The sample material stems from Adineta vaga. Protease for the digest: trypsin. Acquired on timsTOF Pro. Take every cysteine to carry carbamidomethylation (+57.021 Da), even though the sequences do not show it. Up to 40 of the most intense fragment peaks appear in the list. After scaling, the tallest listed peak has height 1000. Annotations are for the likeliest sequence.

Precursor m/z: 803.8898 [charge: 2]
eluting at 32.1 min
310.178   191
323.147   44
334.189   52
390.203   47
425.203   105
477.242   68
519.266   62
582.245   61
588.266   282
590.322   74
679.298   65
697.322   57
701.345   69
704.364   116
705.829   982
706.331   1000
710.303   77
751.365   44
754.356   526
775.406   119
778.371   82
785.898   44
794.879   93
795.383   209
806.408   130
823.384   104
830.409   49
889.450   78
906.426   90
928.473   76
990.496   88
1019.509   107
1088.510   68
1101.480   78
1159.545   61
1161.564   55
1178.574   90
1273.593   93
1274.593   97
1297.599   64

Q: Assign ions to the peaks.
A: 310.18 = y2, 425.20 = y3, 588.27 = y4, 701.35 = y5, 928.47 = y7, 1088.51 = y8, 1159.55 = y9, 1273.59 = y10, 705.83 = y11(2+), 754.36 = y12(2+), 334.19 = b3, 519.27 = b5, 679.30 = b6, 778.37 = b7, 906.43 = b8, 1019.51 = b9, 1297.60 = b11, 697.32 = y11-NH3(2+), 794.88 = p-H2O(2+), 795.38 = p-NH3(2+), 323.15 = internal HNA, 706.33 = y11(2+) isotope, 1274.59 = y10 isotope

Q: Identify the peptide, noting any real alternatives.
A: VPHNACVQIYDYK - confident, 99%

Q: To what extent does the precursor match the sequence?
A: The theoretical m/z is 803.8878, which gives an error of +2.5 ppm.

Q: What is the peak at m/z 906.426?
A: The ion observed at m/z 906.426 is b8. It represents the first 8 residues (VPHNACVQ), charge 1+.